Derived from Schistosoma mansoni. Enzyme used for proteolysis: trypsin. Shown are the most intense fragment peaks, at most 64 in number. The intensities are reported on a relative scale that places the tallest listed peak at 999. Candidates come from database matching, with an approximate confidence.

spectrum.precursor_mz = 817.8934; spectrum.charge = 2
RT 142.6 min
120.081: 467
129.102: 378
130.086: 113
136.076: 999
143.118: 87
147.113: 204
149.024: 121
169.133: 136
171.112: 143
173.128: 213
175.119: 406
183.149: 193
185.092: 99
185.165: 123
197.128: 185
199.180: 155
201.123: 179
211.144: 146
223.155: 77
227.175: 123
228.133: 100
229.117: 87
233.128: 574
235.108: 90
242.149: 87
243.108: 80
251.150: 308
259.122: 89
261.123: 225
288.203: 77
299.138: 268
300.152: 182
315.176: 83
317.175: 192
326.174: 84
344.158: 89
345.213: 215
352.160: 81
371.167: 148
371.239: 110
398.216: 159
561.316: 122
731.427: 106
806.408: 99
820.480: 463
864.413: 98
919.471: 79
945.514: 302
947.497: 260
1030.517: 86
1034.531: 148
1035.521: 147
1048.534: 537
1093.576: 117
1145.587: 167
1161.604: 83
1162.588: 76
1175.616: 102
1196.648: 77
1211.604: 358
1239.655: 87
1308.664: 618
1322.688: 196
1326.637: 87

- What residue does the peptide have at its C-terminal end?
  Arginine [R].

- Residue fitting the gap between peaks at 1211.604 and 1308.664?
  Between the peaks lies a gap of 97.060, matching proline (P), for which the residue mass is 97.053.

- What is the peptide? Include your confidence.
  1. YYPYTESGLSWLR (confidence 0.99)

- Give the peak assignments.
  175.119 y1, 288.203 y2, 561.316 y4, 731.427 y6, 947.497 y8, 1048.534 y9, 1211.604 y10, 1308.664 y11, 1030.517 y9-H2O, 299.138 a2, 136.076 imm(Y)

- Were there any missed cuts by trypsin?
  The peptide contains none.